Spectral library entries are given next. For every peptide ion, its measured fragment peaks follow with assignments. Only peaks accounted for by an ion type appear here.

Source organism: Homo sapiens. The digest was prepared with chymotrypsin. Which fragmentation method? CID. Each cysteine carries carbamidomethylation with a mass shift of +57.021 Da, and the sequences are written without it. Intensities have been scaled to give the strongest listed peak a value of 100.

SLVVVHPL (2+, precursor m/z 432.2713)
    300.200	54.7 [b3]
    399.259	39.5 [b4]
    465.285	54.5 [y4]
    498.334	9.7 [b5]
    564.350	100.0 [y5]
    635.388	10.0 [b6]
Match confidence: 0.99